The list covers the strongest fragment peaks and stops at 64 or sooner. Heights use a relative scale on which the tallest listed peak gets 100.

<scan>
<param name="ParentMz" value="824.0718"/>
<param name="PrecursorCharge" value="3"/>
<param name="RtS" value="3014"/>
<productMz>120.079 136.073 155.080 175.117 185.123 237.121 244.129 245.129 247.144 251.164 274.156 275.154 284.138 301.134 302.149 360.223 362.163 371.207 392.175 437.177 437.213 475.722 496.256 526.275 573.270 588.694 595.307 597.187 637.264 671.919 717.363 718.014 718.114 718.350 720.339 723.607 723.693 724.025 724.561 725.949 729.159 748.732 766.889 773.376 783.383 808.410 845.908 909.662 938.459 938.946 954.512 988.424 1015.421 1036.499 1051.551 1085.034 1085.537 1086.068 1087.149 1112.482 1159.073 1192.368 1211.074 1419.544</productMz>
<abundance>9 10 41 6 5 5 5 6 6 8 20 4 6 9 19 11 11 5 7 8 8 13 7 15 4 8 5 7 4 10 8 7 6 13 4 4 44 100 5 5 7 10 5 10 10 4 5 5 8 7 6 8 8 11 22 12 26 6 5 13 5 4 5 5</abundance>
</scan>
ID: GPFPPVWNPITYLDHNNFWR
Assignment confidence: fairly high
Chemical formula: C120H160N30O28; Precursor mass error: -3.3 ppm; Cleavages seen: 8 of 19; Source protein: Amine oxidase [flavin-containing] B (MAOB, P27338); Taxon: Homo sapiens; Observed mass: 2469.194 Da; Order not fixed by the main ion series: G1-P2, W7-L13, H15-W19
Interpreted peaks: 724.025 (y17 3+ isotope), 723.693 (y17 3+), 155.080 (b2), 1085.537 (y17 2+ isotope), 274.156 (a3), 302.149 (b3), 1085.034 (y17 2+), 1036.499 (y16 2+), 136.073 (imm. Y), 120.079 (imm. F), 437.213 (y6 2+), 988.424 (y7), 938.459 (y14 2+), 496.256 (b5), 175.117 (y1), 284.138 (b3-H2O)

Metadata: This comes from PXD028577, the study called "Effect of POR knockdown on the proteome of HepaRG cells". Sample from Homo sapiens. Sample conditions: strain: HepaRG; material: differentiated HepaRG cells; genotype: vector control. The peptides come from proteins digested with trypsin. The spectra were recorded on 6550 iFunnel Q-TOF LC/MS.